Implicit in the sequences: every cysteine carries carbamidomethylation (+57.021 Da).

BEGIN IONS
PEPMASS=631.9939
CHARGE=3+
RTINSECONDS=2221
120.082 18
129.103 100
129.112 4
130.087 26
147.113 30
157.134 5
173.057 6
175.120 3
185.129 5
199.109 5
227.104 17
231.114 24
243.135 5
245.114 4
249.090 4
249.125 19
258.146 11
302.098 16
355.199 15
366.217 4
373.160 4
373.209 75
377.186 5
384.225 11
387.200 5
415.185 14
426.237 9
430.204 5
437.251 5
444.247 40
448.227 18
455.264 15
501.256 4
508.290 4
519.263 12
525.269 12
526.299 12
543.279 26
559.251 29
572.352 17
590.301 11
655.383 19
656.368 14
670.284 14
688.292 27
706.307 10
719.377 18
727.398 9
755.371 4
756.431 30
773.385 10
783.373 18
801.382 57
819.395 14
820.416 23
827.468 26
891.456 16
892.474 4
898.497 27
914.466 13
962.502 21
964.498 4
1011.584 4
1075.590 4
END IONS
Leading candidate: EFKGDEILAATM(ox)KAPEK
Match probability: 99%
Mods: oxidation on M12
Chemical formula: C83H136N20O28S
Calculated monoisotopic mass: 1892.9554 Da
Intensity explained: 76%
Bond coverage: 9 of 16
From protein: RING-type E3 ubiquitin-protein ligase PPIL2 (PPIL2, Q13356)
Position in protein: 214-230
Residues whose order the peaks leave open: E1-E6, M12-K13, P15-E16
Explained peaks: {"147.113": "y1", "373.209": "y3", "444.247": "y4", "719.377": "y6", "820.416": "y7", "891.456": "y8", "962.502": "y9", "1075.590": "y10", "706.307": "b6", "819.395": "b7", "129.103": "y1-H2O", "130.087": "y1-NH3", "258.146": "y2-H2O", "355.199": "y3-H2O", "426.237": "y4-H2O", "655.383": "y6-CH4SO", "756.431": "y7-CH4SO", "827.468": "y8-CH4SO", "898.497": "y9-CH4SO", "1011.584": "y10-CH4SO", "387.200": "b3-H2O", "559.251": "b5-H2O", "688.292": "b6-H2O", "801.382": "b7-H2O", "914.466": "b8-H2O", "249.125": "a2", "157.134": "LA-CO internal", "173.057": "GD internal", "185.129": "LA internal", "199.109": "PE-CO internal", "227.104": "PE internal", "243.135": "EI internal", "249.090": "TM(ox) internal", "302.098": "GDE internal", "377.186": "TM(ox)K internal", "415.185": "GDEI internal", "448.227": "ATM(ox)K internal", "120.082": "immonium F"}

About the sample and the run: The origin of the sample is Homo sapiens. Digestion was done with trypsin. Fragmentation technique: HCD.